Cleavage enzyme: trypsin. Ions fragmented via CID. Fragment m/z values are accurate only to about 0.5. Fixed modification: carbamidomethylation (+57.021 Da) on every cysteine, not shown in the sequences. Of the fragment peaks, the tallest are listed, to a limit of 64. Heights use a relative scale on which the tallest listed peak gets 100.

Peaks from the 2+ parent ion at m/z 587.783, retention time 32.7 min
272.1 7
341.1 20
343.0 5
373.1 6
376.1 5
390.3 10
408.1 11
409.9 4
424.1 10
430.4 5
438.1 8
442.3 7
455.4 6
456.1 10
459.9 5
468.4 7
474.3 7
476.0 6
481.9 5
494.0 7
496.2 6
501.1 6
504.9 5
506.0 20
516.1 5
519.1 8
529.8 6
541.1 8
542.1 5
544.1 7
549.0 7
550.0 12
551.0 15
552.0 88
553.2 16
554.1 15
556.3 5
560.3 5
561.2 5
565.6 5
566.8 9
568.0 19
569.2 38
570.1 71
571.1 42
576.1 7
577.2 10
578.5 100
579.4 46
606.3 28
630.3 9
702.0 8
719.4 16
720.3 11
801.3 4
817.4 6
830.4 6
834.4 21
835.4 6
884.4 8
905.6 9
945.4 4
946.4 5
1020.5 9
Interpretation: GPDADISEVSGK (99%)
Cleavages seen: 8 of 11
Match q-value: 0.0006
Assigned peaks: 341.1 = b4, 373.1 = y4-NH3, 390.3 = y4, 438.1 = b5-H2O, 456.1 = b5, 519.1 = y5, 569.2 = b6, 578.5 = p-H2O++, 606.3 = y6, 719.4 = y7, 817.4 = y8-NH3, 834.4 = y8, 835.4 = y8 M+1, 884.4 = b9, 905.6 = y9, 1020.5 = y10